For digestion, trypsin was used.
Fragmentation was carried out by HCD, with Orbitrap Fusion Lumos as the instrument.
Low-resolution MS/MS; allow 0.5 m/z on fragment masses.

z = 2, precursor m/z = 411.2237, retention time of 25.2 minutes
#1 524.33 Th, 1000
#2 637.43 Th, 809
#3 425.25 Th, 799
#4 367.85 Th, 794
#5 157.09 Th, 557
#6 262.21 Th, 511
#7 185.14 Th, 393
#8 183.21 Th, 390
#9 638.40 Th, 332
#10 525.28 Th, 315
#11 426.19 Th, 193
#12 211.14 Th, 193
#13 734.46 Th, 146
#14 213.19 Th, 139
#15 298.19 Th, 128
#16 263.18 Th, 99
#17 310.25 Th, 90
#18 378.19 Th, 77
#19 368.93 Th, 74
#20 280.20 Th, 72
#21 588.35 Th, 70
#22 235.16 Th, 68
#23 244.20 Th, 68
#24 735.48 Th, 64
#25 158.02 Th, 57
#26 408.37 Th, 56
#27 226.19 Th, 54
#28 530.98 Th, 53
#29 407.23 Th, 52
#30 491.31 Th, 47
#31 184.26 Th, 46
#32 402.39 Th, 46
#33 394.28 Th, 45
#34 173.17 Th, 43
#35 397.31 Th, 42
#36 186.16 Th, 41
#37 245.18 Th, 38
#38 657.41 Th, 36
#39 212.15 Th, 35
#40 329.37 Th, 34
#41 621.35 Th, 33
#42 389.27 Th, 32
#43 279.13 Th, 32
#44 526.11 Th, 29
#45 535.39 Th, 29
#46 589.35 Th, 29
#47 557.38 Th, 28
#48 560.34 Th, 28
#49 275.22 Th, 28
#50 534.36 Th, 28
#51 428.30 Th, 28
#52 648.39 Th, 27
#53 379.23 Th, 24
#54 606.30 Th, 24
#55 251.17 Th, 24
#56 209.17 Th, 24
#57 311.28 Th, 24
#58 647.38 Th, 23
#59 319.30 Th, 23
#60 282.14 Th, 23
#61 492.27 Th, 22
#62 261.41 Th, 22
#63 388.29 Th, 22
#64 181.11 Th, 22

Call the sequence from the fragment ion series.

In neutral form, the 2+ precursor at m/z 411.2237 has a mass of 820.433 Da.

y series from the C-terminal end, starting value H2O + H+ (19.018):
y2 262.21: +243.19 = a mass that would fit D + K/Q, or E + N, or G + W, or R + S
y3 425.25: +163.04 = Y
y4 524.33: +99.08 = V
y5 637.43: +113.10 = L/I
y6 734.46: +97.03 = P
What remains between the final y ion and the whole peptide (MH+)? 86.98 = S

b series from the N-terminal end, starting value H+ (1.007):
b2 185.14: +184.13 = a mass that would fit A + L/I, or P + S
b3 298.19: +113.05 = L/I
b4 397.31: +99.12 = V
b5 560.34: +163.03 = Y
Gap between the last b ion and the whole peptide (MH+, less water): 243.09 = a mass that would fit D + K/Q, or E + N, or G + W, or R + S

What the steps support is SPLVY(243.19 Da); they leave the rest open. Read L as L or I.

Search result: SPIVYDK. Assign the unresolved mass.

Gap 243.19 -> DK (243.122)
Its calculated mass is 820.433 Da, and the precursor gives 820.433.

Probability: 0.99
Peak labels: 157.09 is a2 | 185.14 is b2 | 244.20 is y2-H2O | 262.21 is y2 | 280.20 is b3-H2O | 298.19 is b3 | 310.25 is y5-H2O++ | 367.85 is y6++ | 397.31 is b4 | 407.23 is y3-H2O | 425.25 is y3 | 426.19 is y3 isotope | 524.33 is y4 | 525.28 is y4 isotope | 560.34 is b5 | 637.43 is y5 | 638.40 is y5 isotope | 657.41 is b6-H2O | 734.46 is y6 | 735.48 is y6 isotope